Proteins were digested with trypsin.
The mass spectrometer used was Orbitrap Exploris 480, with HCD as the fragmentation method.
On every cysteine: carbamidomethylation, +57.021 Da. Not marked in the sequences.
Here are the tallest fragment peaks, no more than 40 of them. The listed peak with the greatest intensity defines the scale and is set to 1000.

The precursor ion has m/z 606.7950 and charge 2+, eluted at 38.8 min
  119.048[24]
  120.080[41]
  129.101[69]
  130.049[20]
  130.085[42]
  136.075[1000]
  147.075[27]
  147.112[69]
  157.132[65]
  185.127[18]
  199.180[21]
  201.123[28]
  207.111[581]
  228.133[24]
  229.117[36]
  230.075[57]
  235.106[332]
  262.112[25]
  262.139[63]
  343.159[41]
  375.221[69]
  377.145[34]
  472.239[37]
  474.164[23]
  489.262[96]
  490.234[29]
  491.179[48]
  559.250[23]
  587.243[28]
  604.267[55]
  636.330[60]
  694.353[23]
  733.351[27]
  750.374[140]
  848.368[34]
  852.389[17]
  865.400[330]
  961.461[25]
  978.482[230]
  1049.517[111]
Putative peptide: YAIDNFNLDK (99%)
Precursor error: -5.6 ppm
Intensity explained: 92%
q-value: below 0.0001
Ions assigned:
120.080	immonium F
129.101	y(1)-H2O
130.085	y(1)-NH3
136.075	immonium Y
147.112	y(1)
157.132	int AI-CO
185.127	int AI
201.123	int ID-CO
207.111	a(2)
228.133	int NL
229.117	int ID
230.075	int DN
235.106	b(2)
262.139	y(2)
343.159	int IDN
375.221	y(3)
377.145	int DNF
472.239	y(4)-NH3
489.262	y(4)
559.250	b(5)-H2O
636.330	y(5)
733.351	y(6)-NH3
750.374	y(6)
848.368	y(7)-NH3
865.400	y(7)
961.461	y(8)-NH3
978.482	y(8)
1049.517	y(9)